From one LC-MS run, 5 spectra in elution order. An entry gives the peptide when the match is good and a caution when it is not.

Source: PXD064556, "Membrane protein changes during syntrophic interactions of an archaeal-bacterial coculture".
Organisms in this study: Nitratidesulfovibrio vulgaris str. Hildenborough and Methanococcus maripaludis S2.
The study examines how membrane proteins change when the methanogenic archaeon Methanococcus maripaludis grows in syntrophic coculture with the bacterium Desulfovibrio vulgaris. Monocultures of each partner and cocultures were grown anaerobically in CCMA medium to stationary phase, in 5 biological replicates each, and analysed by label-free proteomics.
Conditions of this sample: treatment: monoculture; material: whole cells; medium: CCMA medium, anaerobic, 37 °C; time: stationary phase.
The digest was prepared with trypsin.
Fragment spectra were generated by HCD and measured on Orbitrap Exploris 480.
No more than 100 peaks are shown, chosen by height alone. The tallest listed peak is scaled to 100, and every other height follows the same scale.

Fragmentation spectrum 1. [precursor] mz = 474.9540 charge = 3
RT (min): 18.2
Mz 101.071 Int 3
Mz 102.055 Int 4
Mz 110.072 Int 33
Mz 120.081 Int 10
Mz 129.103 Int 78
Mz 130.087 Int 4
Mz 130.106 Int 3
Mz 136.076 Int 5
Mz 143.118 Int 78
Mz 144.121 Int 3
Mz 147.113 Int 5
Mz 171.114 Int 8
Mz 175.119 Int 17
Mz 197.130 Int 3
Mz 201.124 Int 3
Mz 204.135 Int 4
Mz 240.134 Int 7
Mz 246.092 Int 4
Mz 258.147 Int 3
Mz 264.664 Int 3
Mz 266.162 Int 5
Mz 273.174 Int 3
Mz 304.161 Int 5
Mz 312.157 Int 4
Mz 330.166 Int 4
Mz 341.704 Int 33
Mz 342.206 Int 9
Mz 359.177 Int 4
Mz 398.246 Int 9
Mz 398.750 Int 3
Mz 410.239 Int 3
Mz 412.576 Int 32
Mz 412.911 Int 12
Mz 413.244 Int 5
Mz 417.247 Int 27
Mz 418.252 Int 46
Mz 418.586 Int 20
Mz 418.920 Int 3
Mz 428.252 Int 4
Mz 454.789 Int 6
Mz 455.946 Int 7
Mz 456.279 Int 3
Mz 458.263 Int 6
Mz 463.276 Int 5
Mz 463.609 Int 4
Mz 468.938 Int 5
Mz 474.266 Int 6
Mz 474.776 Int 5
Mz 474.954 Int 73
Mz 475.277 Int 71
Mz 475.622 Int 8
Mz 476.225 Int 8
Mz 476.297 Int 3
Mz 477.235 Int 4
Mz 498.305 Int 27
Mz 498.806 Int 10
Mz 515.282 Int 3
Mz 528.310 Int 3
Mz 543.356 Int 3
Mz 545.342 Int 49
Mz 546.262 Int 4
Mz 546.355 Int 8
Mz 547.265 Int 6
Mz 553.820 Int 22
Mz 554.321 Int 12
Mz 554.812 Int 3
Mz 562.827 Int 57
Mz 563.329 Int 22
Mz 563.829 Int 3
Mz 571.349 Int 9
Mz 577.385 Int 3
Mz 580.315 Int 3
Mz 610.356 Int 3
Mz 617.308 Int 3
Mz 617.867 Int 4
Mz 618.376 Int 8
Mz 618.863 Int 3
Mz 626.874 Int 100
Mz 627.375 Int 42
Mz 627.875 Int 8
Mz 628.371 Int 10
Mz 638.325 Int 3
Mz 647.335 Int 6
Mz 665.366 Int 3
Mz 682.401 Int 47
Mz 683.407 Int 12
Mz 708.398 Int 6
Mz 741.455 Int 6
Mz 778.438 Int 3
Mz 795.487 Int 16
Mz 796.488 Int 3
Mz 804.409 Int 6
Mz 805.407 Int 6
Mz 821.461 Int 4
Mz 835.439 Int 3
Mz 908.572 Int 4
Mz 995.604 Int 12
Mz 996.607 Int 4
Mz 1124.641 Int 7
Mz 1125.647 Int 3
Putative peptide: unidentified
Measured neutral mass: 1421.840 Da

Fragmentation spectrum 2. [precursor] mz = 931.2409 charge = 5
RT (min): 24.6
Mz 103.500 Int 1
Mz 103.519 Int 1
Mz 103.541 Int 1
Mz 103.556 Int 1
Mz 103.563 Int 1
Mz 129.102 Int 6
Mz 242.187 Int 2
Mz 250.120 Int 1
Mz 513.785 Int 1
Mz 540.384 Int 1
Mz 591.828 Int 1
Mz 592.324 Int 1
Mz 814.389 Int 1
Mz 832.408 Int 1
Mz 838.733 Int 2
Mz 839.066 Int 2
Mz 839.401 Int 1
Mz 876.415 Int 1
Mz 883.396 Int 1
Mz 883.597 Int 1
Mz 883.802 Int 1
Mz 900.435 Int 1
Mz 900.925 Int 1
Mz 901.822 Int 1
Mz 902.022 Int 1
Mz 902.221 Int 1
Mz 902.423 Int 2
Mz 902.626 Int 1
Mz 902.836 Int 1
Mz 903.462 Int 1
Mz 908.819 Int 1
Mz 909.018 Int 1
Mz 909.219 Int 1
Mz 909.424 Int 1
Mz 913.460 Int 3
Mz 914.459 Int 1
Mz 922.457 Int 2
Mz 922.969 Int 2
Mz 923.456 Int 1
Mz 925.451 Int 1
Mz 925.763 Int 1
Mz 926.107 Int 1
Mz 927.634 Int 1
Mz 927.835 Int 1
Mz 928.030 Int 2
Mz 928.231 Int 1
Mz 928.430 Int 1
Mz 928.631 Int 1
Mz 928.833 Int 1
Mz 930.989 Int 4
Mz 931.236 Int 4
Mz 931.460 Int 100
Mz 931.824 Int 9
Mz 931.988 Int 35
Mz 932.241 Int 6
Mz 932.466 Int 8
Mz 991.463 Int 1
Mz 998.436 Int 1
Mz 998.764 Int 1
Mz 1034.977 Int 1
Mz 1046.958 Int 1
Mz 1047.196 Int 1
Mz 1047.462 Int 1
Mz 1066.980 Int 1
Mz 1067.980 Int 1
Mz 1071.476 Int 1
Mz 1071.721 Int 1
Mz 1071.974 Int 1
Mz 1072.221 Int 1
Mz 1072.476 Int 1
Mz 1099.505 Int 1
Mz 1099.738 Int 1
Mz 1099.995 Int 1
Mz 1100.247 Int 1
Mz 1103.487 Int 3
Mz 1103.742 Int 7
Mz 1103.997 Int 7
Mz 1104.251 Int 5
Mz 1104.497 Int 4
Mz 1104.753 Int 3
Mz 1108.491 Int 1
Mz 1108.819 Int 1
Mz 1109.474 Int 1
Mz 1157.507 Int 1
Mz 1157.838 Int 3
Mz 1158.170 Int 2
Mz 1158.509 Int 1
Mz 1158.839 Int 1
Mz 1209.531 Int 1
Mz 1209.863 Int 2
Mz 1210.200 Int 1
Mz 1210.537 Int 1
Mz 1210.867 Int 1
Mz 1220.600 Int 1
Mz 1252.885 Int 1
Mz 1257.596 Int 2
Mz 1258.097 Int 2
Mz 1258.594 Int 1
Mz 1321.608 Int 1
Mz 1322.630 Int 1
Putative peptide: no peptide assigned
Measured neutral mass: 4651.168 Da

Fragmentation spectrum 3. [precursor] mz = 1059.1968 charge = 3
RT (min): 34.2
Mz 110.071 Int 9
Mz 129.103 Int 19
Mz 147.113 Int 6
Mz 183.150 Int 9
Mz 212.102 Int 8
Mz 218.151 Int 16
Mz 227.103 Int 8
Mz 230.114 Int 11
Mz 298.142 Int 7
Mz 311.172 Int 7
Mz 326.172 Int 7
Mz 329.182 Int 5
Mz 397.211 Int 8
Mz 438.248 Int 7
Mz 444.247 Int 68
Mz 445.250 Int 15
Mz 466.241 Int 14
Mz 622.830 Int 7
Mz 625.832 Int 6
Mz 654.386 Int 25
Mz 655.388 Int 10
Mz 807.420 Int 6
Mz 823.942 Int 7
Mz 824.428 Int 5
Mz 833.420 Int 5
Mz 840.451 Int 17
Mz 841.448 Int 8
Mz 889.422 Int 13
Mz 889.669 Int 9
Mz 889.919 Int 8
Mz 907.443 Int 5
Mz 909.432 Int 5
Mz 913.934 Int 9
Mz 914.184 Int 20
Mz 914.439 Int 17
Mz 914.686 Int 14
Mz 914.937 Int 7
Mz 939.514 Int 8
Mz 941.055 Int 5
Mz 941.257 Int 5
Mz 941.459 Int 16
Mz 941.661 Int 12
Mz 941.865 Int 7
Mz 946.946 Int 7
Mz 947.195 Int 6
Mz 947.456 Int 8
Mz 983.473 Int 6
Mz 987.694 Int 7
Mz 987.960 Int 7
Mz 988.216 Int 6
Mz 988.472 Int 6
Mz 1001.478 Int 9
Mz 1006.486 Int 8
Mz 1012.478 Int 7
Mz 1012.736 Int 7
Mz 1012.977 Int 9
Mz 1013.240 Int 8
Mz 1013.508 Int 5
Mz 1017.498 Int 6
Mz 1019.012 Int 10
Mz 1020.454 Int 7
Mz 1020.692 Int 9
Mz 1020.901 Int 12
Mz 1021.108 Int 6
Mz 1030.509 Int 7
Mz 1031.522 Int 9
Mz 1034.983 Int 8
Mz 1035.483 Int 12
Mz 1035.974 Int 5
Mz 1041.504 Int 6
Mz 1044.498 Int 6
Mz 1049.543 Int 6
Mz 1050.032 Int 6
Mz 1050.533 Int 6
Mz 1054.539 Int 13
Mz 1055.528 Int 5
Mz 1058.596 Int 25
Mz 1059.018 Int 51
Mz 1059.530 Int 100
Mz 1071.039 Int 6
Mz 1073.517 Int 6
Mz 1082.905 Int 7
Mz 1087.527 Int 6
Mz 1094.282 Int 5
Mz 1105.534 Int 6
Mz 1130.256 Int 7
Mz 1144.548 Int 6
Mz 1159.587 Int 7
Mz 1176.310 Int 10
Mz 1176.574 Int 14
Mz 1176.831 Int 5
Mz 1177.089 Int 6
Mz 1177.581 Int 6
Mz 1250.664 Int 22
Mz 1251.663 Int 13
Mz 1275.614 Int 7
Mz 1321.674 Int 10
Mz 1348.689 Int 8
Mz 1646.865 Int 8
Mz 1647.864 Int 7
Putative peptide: unassigned
Measured neutral mass: 3174.569 Da

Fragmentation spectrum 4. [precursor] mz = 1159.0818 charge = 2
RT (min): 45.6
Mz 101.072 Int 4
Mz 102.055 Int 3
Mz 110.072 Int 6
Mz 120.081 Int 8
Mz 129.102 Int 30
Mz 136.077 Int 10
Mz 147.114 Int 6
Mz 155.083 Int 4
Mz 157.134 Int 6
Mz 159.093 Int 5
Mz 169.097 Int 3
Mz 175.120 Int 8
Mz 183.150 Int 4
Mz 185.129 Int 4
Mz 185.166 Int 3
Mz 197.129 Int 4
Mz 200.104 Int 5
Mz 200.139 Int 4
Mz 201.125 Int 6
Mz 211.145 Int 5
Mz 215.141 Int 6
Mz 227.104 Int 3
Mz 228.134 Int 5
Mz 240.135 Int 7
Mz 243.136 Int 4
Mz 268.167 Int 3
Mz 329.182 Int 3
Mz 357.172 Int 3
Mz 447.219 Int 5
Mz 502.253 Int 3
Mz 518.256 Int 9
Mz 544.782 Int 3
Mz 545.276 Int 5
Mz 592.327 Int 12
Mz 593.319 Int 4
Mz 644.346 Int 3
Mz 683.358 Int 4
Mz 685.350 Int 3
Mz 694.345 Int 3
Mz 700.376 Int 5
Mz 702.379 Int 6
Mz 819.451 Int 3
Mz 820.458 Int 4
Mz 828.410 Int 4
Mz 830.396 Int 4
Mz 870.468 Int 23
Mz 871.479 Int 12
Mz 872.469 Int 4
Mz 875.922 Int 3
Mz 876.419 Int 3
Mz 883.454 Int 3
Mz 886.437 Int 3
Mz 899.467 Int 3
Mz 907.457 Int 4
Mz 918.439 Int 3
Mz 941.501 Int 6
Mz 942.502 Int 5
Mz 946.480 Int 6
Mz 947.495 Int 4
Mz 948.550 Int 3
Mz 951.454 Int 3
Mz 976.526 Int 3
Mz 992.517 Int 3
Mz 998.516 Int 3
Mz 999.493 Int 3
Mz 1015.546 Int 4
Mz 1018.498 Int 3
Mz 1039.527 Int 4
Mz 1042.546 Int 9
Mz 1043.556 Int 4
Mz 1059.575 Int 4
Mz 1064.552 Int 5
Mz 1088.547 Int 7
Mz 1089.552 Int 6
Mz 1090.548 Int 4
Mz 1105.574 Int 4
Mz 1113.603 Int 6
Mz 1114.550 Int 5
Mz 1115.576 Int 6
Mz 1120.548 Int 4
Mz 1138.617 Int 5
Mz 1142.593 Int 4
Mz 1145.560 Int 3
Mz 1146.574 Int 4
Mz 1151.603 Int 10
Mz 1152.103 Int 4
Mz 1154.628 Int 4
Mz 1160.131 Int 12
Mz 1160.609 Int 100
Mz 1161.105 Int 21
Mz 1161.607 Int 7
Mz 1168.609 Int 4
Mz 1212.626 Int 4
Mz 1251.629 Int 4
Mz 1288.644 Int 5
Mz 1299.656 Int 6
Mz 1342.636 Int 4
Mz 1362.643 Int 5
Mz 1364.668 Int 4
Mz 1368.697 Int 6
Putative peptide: none found
Measured neutral mass: 2316.149 Da

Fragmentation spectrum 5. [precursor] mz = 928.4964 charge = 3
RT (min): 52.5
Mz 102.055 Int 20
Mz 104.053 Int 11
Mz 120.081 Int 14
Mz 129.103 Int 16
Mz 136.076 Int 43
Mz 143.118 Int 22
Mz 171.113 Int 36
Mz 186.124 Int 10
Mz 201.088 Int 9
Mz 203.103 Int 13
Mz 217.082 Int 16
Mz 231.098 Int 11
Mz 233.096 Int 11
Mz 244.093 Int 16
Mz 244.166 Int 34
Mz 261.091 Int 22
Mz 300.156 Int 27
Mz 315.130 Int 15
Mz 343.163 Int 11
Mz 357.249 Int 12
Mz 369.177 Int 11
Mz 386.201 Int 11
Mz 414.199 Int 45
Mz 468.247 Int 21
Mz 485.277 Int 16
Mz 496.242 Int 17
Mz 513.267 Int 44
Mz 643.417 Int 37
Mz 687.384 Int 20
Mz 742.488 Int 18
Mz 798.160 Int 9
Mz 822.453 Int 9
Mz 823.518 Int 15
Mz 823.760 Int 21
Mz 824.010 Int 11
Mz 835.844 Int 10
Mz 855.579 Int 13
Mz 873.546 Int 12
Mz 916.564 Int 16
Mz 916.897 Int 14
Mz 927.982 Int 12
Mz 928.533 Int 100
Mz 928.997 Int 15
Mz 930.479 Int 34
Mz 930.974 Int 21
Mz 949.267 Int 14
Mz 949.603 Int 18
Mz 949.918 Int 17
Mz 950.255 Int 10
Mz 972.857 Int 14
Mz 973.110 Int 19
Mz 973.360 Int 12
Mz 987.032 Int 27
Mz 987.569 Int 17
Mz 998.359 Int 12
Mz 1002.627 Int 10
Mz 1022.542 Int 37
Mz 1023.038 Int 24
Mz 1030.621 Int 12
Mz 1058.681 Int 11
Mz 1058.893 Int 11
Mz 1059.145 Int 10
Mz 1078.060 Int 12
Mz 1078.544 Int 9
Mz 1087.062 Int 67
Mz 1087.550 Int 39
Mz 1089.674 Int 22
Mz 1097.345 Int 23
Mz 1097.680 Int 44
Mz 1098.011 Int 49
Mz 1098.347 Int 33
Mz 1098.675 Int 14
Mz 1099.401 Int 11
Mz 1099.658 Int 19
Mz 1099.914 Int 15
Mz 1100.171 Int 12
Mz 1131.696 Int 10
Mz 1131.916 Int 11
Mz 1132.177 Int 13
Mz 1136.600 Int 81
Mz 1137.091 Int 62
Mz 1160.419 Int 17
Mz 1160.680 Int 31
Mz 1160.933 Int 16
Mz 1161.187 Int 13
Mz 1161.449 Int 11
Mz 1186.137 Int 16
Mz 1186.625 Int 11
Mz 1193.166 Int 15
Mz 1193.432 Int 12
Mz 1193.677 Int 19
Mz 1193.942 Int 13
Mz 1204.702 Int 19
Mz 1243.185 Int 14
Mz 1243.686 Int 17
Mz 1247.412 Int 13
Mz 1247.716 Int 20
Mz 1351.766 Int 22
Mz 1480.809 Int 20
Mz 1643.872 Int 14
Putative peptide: VAENVVNALSEYEFDSFLIGTKLPK
Match confidence: probable
Other contenders: none found
Formula: C128H199N29O40
Matched intensity: 20%
Backbone bonds with an ion: 7 of 24
Measured neutral mass: 2782.467 Da
Order not fixed by the main ion series: V1-A2, V6-I19, G20-K22, P24-K25
What each peak is:
mz,ion
102.06,immonium E
120.08,immonium F
129.10,y(1)-H2O
136.08,immonium Y
143.12,a(2)
171.11,b(2)
244.17,y(2)
300.16,b(3)
315.13,internal AEN
343.16,internal ENV
357.25,y(3)
386.20,a(4)
414.20,b(4)
496.24,b(5)-NH3
513.27,b(5)
643.42,y(6)
1078.06,y(19)-NH3++